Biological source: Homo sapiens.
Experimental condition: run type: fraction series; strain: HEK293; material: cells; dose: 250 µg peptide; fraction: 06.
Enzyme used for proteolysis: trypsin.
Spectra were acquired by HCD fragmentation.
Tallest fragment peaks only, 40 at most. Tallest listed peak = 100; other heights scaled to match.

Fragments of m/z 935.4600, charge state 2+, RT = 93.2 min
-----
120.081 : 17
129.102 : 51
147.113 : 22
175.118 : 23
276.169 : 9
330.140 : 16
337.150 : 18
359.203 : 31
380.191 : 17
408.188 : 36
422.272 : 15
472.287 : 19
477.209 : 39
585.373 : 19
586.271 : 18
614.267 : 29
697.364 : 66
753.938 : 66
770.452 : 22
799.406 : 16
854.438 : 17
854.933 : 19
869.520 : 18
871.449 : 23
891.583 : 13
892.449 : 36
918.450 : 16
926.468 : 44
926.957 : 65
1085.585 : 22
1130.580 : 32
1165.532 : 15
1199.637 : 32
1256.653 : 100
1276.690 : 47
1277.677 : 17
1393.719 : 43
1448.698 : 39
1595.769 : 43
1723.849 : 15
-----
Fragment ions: y1 +R = 175.118, y3 +SP = 359.203, y4 +L = 472.287, y5 +I = 585.373, y7 +NA = 770.452, y8 +V = 869.520, y10 +SE = 1085.585, y11 +N = 1199.637, y12 +G = 1256.653, y13 +H = 1393.719, y13^2+ = 697.364, y15^2+ +GF = 799.406, b4 = 330.140, b5 +F = 477.209, b6 +H = 614.267, y16-H2O^2+ = 854.438, a6 = 586.271, prec-NH3^2+ = 926.957, Imm-F = 120.081, y16-H2O^2+ isotope = 854.933
Shortlist: {"SGQGFHGNSEVNAILSPR": "near certain"}
Calculated mass: 1868.9129 Da
Matched intensity: 52%
Precursor neutral mass: 1868.905 Da